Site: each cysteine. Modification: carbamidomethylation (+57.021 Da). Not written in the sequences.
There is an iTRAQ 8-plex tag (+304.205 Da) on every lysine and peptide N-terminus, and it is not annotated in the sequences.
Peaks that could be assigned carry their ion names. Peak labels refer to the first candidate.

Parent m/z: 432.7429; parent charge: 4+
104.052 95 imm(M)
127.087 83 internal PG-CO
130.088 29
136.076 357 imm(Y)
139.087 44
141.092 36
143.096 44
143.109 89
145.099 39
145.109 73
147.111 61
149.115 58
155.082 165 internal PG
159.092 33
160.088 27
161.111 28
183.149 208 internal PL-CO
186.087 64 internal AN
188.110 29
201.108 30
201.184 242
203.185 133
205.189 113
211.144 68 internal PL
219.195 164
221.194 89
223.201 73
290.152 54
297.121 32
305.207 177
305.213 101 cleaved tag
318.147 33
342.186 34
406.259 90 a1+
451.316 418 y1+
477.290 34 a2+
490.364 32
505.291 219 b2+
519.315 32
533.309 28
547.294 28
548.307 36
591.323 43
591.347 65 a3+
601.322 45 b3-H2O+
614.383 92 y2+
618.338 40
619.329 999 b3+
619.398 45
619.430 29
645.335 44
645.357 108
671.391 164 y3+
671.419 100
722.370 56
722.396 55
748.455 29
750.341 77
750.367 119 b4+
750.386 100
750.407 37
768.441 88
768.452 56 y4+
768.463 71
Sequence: EANMPLPGYK, probability 0.99
Molecular formula: C64[13C]14H126N18[15N]2O21S; Cleavages seen: 7 of 9; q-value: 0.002; Protein match: Plastin-3 (PLS3, A0ABI7VY50); Organism: Felis catus

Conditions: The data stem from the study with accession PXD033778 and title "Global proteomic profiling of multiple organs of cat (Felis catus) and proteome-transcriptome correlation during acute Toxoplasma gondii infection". Sample from Felis catus. Recorded for this sample: time: 7 days post-infection. The sample was digested using trypsin. MS/MS acquired on TripleTOF 5600.